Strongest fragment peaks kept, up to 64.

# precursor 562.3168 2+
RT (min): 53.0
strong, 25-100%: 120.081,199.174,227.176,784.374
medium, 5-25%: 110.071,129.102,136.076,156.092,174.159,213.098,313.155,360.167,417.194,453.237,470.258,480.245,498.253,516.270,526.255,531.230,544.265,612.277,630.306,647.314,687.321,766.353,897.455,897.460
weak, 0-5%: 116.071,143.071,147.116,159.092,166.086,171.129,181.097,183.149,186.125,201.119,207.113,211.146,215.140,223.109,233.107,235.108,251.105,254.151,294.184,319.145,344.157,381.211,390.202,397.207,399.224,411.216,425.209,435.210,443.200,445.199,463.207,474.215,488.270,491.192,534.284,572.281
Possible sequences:
1. LILPGVGNFGH	0.75
2. IILPGVGNFGH	0.25
I/L variants: identical fragment masses.
Matched peaks for the leading candidate:
784.37 y8
227.18 b2
120.08 F immonium
687.32 y7
531.23 y5
630.31 y6
110.07 H immonium
897.46 y9
213.10 y2
360.17 y3
572.28 internal-PGVGNF
183.15 internal-LP-CO
254.15 internal-PGV
474.22 y4
211.15 internal-LP

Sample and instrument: The peptides come from proteins digested with trypsin.